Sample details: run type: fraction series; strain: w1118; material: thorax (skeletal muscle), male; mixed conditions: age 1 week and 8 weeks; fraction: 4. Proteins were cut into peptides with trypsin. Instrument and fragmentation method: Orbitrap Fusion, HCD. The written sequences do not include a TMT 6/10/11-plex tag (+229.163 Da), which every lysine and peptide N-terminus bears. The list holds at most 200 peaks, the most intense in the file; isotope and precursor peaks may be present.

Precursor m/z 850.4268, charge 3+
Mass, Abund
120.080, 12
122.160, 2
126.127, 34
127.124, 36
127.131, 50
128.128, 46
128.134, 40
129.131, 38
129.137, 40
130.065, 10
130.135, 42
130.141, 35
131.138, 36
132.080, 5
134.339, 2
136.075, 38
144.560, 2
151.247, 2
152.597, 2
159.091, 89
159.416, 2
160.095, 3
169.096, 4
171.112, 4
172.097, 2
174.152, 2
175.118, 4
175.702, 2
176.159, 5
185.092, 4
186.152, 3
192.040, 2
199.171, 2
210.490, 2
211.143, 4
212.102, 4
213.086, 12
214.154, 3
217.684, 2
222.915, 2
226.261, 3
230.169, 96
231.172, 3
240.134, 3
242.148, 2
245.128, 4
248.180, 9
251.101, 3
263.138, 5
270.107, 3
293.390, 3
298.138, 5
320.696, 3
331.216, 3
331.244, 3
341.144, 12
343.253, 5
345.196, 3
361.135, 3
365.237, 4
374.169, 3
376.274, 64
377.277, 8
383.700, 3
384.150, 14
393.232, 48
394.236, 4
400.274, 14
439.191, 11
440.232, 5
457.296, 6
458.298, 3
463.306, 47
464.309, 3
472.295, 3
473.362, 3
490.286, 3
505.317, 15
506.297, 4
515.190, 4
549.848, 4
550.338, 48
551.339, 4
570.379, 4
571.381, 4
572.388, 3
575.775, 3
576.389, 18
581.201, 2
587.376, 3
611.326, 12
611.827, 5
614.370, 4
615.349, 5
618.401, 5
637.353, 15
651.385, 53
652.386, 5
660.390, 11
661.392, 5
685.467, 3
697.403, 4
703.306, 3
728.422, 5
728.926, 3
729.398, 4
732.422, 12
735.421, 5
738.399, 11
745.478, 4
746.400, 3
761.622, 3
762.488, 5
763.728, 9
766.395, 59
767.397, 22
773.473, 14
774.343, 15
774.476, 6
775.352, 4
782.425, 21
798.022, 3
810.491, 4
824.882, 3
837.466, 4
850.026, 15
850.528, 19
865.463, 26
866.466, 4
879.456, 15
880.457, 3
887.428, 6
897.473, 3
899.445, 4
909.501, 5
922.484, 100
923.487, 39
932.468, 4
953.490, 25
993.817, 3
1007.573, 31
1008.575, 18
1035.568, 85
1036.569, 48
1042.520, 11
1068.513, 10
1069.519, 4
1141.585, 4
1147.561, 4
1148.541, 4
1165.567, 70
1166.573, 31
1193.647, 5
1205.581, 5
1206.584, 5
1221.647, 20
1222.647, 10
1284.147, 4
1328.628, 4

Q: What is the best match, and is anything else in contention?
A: YPFEVGLWYPDGNMTSSK
Probability: 0.99

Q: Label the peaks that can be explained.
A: imm. F (120.080); reporter ion (126.127); reporter ion (127.124); reporter ion (127.131); reporter ion (128.128); reporter ion (128.134); reporter ion (129.131); reporter ion (129.137); reporter ion (130.135); reporter ion (130.141); reporter ion (131.138); imm. Y (136.075); imm. W (159.091); imm. W isotope (160.095); int GL (171.112); int PD-CO (185.092); int PD (213.086); cleaved tag (230.169); cleaved tag isotope (231.172); int PF (245.128); int PDG (270.107); a1 (365.237); int PFE (374.169); y1 (376.274); y1 isotope (377.277); int PDGN (384.150); b1 (393.232); b1 isotope (394.236); y2 (463.306); y2 isotope (464.309); b2 (490.286); int PDGNM (515.190); y3 (550.338); y3 isotope (551.339); b3 (637.353); y4 (651.385); y4 isotope (652.386); a4 (738.399); b4 (766.395); b4 isotope (767.397); y5 (782.425); a5 (837.466); b5 (865.463); b5 isotope (866.466); b6 (922.484); b6 isotope (923.487); y7 (953.490); a7 (1007.573); a7 isotope (1008.575); b7 (1035.568); b7 isotope (1036.569); y8 (1068.513); y8 isotope (1069.519); y9-H2O (1147.561); y9-NH3 (1148.541); y9 (1165.567); y9 isotope (1166.573); a8 (1193.647); b8 (1221.647); b8 isotope (1222.647); y10 (1328.628)